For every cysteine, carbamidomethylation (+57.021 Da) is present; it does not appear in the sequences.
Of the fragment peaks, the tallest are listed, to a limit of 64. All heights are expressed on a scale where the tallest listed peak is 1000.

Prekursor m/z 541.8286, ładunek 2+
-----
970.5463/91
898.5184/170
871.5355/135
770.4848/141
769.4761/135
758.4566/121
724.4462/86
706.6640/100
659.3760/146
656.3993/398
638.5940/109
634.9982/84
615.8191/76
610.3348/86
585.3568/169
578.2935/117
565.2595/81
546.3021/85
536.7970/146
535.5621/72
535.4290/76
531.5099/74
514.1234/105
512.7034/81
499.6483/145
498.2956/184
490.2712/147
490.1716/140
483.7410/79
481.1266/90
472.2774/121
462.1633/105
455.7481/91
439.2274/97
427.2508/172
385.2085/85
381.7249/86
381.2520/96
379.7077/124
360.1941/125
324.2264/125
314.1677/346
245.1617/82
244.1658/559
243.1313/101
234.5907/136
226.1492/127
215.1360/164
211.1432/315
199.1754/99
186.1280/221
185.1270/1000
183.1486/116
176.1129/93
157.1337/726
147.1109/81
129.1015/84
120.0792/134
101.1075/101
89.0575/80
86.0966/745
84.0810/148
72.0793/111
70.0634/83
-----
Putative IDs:
- LAELALIDPK	high
Molecular formula: C50H87N11O15
Monoisotopic mass: 1081.6383 Da
Precursor mass error: +4.0 ppm
Explained intensity: 56%
Bond coverage: 8 of 9
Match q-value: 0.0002
Order not fixed by the main ion series: L1-A2
Ions assigned:
* 185.1270 = b2
* 86.0966 = imm(L/I)
* 157.1337 = a2
* 244.1658 = y2
* 656.3993 = y6
* 314.1677 = b3
* 186.1280 = b2 13C
* 498.2956 = b5
* 427.2508 = b4
* 898.5184 = y8
* 585.3568 = y5
* 215.1360 = int EL-CO
* 84.0810 = imm(K-NH3)
* 769.4761 = y7
* 472.2774 = y4
* 243.1313 = int EL
* 101.1075 = imm(K)
* 724.4462 = b7
* 385.2085 = int AELA
* 129.1015 = y1-H2O
* 70.0634 = imm(P)
* 147.1109 = y1

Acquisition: Derived from Morus alba. The sample: material: suspension culture cells; extract: total protein, phenol extraction, tryptic digest; time: 72 h. The proteins underwent trypsin digestion. Run on 6550 iFunnel Q-TOF LC/MS, fragmented with CID.